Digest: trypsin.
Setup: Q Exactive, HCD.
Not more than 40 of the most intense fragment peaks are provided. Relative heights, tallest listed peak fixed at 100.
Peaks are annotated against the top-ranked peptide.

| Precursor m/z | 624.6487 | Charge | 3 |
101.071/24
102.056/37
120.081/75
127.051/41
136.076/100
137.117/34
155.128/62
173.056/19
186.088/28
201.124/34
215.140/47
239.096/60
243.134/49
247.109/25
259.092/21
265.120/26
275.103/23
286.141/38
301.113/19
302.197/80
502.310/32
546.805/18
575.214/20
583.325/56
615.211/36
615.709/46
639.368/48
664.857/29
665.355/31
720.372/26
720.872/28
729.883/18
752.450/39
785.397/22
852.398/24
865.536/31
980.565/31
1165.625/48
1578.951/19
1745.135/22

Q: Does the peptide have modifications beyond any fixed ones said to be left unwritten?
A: Affirmative: a heavy SILAC label on K16.

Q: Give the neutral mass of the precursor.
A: 1870.924 Da, the result of (m/z minus 1.00728) times 3.

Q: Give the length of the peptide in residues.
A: Its length is 16 residues.

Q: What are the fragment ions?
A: 101.071 [imm. Q]; 102.056 [imm. E]; 120.081 [imm. F]; 136.076 [imm. Y]; 137.117 [y1-H2O+]; 155.128 [y1+]; 173.056 [b2+]; 186.088 [internal GQ]; 201.124 [internal TV]; 215.140 [internal LE-CO]; 243.134 [internal LE]; 259.092 [internal EE]; 286.141 [b3+]; 301.113 [internal GQD]; 302.197 [y2+]; 502.310 [y4+]; 583.325 [y10++]; 639.368 [y5+]; 664.857 [y11++]; 665.355 [y11++ isotope]; 720.372 [y12-H2O++]; 720.872 [y12-NH3++]; 752.450 [y6+]; 865.536 [y7+]; 980.565 [y8+]

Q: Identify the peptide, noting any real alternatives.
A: GDLEEYGQDLLHTVFK[+8.0142] (prob. 99%)